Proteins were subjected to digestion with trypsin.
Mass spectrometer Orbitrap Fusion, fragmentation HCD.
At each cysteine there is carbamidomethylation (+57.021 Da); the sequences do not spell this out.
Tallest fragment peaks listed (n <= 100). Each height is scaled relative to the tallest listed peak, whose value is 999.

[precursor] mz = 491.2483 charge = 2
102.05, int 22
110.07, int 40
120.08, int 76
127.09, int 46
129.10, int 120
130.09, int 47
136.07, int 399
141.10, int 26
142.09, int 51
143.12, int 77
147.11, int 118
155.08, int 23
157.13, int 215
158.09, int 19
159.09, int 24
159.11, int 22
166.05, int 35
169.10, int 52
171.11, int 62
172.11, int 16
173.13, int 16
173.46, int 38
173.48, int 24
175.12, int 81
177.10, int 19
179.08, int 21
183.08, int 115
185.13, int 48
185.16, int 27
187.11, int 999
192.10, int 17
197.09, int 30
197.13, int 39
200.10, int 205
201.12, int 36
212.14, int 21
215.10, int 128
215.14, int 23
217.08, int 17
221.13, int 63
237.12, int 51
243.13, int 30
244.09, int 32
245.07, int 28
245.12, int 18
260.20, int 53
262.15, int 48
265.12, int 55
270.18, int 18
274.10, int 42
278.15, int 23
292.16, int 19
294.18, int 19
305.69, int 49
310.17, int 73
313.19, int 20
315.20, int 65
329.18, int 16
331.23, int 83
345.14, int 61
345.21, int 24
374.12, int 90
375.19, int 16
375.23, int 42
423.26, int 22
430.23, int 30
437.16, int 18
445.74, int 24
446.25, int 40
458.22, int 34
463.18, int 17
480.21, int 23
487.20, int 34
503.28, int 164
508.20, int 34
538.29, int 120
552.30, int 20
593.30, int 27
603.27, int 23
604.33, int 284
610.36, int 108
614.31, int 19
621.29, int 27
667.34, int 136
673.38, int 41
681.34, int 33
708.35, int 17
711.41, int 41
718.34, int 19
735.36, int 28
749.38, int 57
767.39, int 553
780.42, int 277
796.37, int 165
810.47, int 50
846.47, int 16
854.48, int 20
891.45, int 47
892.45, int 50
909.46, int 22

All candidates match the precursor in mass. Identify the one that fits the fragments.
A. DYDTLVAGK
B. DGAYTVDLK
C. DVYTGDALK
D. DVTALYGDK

C, DVYTGDALK. Series b and y, matched ions: 1 for A, 4 for B, 7 for C and 3 for D.

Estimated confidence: very strong
Assignments: 147.11 y1+ | 260.20 y2+ | 331.23 y3+ | 503.28 y5+ | 604.33 y6+ | 767.39 y7+ | 215.10 b2+ | 129.10 y1-H2O+ | 130.09 y1-NH3+ | 749.38 y7-H2O+ | 375.19 y7-H2O++ | 197.09 b2-H2O+ | 187.11 a2+ | 157.13 int. AL-CO | 185.13 int. AL | 237.12 int. YT-CO | 244.09 int. GDA | 265.12 int. YT | 274.10 int. TGD | 345.14 int. TGDA | 437.16 int. YTGD | 136.07 immonium Y
Further peaks fit a co-eluting peptide: AQLEYLSR, 2+, precursor 490.26. Ions: 175.12 y1+ | 200.10 b2+ | 262.15 y2+ | 313.19 b3+ | 375.23 y3+ | 538.29 y4+ | 667.34 y5+ | 780.42 y6+